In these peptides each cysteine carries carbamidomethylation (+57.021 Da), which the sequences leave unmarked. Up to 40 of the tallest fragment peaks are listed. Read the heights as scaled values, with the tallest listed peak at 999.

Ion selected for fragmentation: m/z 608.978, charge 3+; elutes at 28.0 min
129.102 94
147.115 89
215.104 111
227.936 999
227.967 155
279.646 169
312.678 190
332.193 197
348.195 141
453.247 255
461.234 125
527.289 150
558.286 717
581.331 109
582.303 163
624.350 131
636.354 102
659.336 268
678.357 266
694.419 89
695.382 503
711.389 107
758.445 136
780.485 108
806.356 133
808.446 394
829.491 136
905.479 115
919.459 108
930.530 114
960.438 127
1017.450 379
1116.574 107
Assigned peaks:
129.102	y1-H2O
147.115	y1
279.646	y5²⁺
332.193	y3
348.195	b6²⁺
453.247	b9-NH3²⁺
461.234	y4
558.286	y5
582.303	b5
659.336	y6
678.357	b6-NH3
695.382	b6
905.479	b9-NH3
960.438	y9
1017.450	y10
Possible identities: {"NPDRVLIGGDETPEGQK": 0.99}
Molecular formula: C76H125N23O29
Bonds covered: 9 of 16
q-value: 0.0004
Order not shown by the fragments: N1-V5, G9-E11, G15-Q16

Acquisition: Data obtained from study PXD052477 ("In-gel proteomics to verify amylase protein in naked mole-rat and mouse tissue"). The study's record names Mus musculus and Heterocephalus glaber. Enzyme used for proteolysis: trypsin. Note that the data were acquired on Orbitrap Exploris 480 with HCD fragmentation.